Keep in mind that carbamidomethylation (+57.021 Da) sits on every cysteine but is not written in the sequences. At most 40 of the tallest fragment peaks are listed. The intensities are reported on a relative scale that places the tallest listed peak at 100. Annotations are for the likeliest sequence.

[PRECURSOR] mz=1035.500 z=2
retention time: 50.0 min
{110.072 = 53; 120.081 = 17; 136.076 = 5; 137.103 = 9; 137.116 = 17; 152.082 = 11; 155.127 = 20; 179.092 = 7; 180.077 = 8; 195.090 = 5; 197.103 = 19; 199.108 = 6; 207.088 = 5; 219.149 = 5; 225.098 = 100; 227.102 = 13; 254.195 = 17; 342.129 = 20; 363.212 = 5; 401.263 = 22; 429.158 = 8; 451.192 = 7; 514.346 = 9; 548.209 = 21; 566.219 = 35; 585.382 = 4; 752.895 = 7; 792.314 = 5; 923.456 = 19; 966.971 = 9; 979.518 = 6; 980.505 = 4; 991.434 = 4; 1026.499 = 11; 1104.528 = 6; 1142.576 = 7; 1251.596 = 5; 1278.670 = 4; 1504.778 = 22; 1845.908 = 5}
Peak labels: 155.13 -> y1 +K[Label:13C(6)15N(2)], 254.20 -> y2 +V, 401.26 -> y3 +F, 514.35 -> y4 +L, 585.38 -> y5 +A, 979.52 -> y8 +SCF, 1142.58 -> y9 +Y, 1504.78 -> y12 +PEK[Label:13C(6)15N(2)], 752.90 -> y12 2+, 1845.91 -> y15 +PED, 923.46 -> y15 2+, 966.97 -> y16 2+ +S, 225.10 -> b2 +HS, 451.19 -> b4 +PE, 566.22 -> b5 +D, 792.31 -> b7 +PE, 137.12 -> y1-H2O, 207.09 -> b2-H2O, 548.21 -> b5-H2O, 197.10 -> a2, 1026.50 -> precursor-H2O 2+, 199.11 -> int PE-CO, 227.10 -> int PE, 342.13 -> int PED, 363.21 -> int PEK[Label:13C(6)15N(2)], 429.16 -> int SPED, 110.07 -> imm H, 120.08 -> imm F, 136.08 -> imm Y
Matches:
  HSPEDPEK[Label:13C(6)15N(2)]YSCFALFVK[Label:13C(6)15N(2)] (confidence 99%)
PTMs: a heavy SILAC label on K8 and a heavy SILAC label on K17
Molecular formula: C82[13C]12H136N18[15N]4O28S
Monoisotopic mass: 2068.9899 Da
Bond coverage: 12 of 16
Protein: DNA-dependent protein kinase catalytic subunit (PRKDC, P78527)
Precursor neutral mass: 2068.985 Da

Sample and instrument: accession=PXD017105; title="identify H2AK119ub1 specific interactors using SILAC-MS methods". The sample analysed here came from Homo sapiens. Sample details: strain: HEK293T; material: nuclear extract pull-down; extract: mononucleosome pull-down, in-gel digest; bait: H2AK119ub1 mononucleosome and unmodified H2A mononucleosome mixed. Digestion: trypsin. Acquisition: HCD on Q Exactive.